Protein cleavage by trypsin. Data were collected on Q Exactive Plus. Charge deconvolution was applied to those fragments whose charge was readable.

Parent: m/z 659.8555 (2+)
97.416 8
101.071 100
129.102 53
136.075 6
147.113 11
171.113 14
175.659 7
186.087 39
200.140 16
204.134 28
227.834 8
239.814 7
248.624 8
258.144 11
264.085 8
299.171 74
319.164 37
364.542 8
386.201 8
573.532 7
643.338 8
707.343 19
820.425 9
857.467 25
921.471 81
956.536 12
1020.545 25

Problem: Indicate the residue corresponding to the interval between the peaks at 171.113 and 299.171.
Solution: Observed 128.058, residue mass 128.059, matched to glutamine (Q).

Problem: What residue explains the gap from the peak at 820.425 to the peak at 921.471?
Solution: Delta = 101.046; match: threonine (T) (residue mass 101.048).

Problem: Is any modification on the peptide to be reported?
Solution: Yes, namely oxidation on M7.

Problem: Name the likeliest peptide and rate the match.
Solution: LGQVTLM(ox)QLDGK
Confidence: 99%

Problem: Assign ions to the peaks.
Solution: 101.071 [imm. Q], 921.471 [y8+], 299.171 [b3+], 129.102 [y1-H2O+], 186.087 [internal GQ], 319.164 [y3+], 204.134 [y2+], 1020.545 [y9+], 707.343 [y6+], 171.113 [b2+], 147.113 [y1+], 820.425 [y7+], 643.338 [y6-CH4SO+]

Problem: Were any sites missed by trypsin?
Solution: None present.

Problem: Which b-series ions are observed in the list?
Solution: b2 and b3.